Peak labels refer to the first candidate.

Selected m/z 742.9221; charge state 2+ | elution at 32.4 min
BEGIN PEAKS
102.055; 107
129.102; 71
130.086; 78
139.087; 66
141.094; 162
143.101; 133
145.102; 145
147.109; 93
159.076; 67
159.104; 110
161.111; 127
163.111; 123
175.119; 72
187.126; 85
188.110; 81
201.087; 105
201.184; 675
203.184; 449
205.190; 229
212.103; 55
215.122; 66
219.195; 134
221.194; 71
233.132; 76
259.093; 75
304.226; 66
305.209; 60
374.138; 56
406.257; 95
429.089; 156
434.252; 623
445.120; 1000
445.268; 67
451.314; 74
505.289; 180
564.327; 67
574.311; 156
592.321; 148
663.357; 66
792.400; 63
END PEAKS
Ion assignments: 451.314 = y1 +K(itraq8), 434.252 = b1 +(itraq8)-E, 505.289 = b2 +A, 592.321 = b3 +S, 663.357 = b4 +A, 792.400 = b5 +E, 574.311 = b3-H2O, 406.257 = a1, 564.327 = a3, 102.055 = immonium E, 305.209 = cleaved tag
Sequence: (itraq8)-EASAEELK(itraq8)
Certainty: high, 99%
Modifications: an iTRAQ 8-plex tag on the N-terminus and an iTRAQ 8-plex tag on K8
Elemental formula: C50[13C]14H109N15[15N]2O22
Calculated mass: 1483.8343 Da
Explained intensity: 26%
Protein: DnaJ homolog subfamily C member 11 (Dnajc11, A6IUF7)
Location: 24-31
Observed mass: 1483.830 Da
Residues the ladder does not order: E6-L7

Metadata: The sample analysed here came from Rattus rattus. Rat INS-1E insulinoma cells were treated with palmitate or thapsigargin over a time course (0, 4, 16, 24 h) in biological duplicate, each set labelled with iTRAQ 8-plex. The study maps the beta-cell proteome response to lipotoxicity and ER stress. Sample details: material: INS-1E insulinoma cells; strain: INS-1E. Enzyme used for proteolysis: trypsin. These are HCD spectra acquired on LTQ Orbitrap Velos.